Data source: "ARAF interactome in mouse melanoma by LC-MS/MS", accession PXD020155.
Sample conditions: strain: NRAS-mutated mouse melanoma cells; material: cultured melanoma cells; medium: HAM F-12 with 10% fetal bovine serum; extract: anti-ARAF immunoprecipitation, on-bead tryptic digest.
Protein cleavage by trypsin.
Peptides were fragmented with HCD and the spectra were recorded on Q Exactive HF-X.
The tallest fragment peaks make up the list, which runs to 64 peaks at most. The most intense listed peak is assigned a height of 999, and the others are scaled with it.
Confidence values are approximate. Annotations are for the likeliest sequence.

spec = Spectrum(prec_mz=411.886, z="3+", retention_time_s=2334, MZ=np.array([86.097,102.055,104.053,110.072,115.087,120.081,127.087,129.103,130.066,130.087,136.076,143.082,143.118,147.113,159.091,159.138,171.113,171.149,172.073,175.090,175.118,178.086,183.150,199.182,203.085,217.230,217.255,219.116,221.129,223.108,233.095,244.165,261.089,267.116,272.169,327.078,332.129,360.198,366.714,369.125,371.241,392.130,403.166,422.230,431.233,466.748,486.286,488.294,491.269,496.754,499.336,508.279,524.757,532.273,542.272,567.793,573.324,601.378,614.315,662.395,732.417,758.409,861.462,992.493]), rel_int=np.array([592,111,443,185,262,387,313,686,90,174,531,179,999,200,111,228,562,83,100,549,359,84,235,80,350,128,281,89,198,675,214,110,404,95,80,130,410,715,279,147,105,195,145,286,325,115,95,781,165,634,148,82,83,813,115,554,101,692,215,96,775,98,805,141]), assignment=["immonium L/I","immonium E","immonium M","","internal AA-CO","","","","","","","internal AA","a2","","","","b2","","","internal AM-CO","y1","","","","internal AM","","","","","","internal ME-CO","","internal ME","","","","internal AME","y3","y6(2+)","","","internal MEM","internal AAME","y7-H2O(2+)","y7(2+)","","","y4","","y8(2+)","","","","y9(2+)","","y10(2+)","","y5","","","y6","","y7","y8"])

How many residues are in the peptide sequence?
11 residues long.

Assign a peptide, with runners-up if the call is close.
VAAMEMLKGQR - 99%

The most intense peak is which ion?
That peak, m/z 143.118, is a2: the first 2 residues (VA), charge 1+, minus CO.

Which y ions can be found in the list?
y1, y3, y4, y5, y6, y7, y8, y9 and y10.

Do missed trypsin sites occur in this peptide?
The number of missed sites is 1: after K8.

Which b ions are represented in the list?
b2.